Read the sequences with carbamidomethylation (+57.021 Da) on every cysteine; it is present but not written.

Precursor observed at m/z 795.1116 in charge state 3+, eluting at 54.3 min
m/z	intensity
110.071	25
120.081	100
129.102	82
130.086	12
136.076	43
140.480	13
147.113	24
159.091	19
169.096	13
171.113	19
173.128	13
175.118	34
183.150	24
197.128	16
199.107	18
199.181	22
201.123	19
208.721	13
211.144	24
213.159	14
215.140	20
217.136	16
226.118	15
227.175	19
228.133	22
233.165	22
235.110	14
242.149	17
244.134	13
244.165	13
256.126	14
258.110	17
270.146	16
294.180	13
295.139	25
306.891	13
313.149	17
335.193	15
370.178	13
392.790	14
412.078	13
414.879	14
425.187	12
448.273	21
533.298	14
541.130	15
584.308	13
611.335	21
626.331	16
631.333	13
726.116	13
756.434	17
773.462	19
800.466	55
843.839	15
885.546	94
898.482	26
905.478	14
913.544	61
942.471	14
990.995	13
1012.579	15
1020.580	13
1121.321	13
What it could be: {"SRILATTGLPTNFLTSVYLSTK": 0.90}
Formula: C108H179N27O33 | Monoisotopic mass: 2382.3159 Da | Explained intensity: 43% | Residues the ladder does not order: S1-G8, P10-L14, T15-V17, S20-T21
Labelled peaks: 120.081: imm F; 129.102: y1-H2O+; 130.086: y1-NH3+; 136.076: imm Y; 147.113: y1+; 295.139: internal-PTN-H2O; 313.149: internal-PTN; 335.193: y3+; 448.273: y4+; 611.335: y5+; 800.466: b8+; 885.546: a9+; 898.482: y8+; 913.544: b9+

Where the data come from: Sample details: run type: standard. Peptide fragmentation: HCD. Origin: chemical peptide synthesis.